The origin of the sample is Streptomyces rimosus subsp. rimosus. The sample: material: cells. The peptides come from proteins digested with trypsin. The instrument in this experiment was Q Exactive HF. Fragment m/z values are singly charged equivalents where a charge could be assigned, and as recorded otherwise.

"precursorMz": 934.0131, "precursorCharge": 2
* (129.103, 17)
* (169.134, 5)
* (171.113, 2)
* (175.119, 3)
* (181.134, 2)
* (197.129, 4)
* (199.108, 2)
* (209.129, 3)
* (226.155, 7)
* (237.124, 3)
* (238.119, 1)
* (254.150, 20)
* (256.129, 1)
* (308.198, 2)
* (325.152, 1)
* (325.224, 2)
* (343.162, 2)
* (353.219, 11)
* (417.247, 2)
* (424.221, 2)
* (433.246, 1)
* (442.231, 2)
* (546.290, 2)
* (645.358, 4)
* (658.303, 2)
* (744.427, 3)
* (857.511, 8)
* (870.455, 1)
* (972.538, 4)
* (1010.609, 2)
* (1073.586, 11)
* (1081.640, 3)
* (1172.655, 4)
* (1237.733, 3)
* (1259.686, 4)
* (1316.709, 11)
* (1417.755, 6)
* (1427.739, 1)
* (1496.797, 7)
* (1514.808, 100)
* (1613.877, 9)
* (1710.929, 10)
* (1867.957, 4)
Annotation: 129.103 (a1+), 169.134 (int. PV-CO), 171.113 (int. PT-CO), 175.119 (y1+), 197.129 (int. PV), 199.108 (int. PT), 226.155 (a2+), 238.119 (int. PTG-H2O), 254.150 (b2+), 256.129 (int. PTG), 325.224 (a3+), 343.162 (int. PTGS), 353.219 (b3+), 417.247 (y3+), 442.231 (int. PTGSV), 546.290 (y4+), 645.358 (y5+), 744.427 (y6+), 857.511 (y7+), 972.538 (y8+), 1073.586 (y9+), 1172.655 (y10+), 1259.686 (y11+), 1316.709 (y12+), 1417.755 (y13+), 1496.797 (y14-H2O+), 1514.808 (y14+), 1613.877 (y15+), 1710.929 (y16+)
Possible identities:
1. [Carbamidomethyl]-VPVPTGSVTDLVVELER	high
Mods: carbamidomethylation on the N-terminus; Chemical formula: C82H139N21O28; Precursor error: +1.0 ppm; Explained intensity: 89%; Bond coverage: 15 of 16; Taxon: Streptomyces rimosus; Measured neutral mass: 1866.012 Da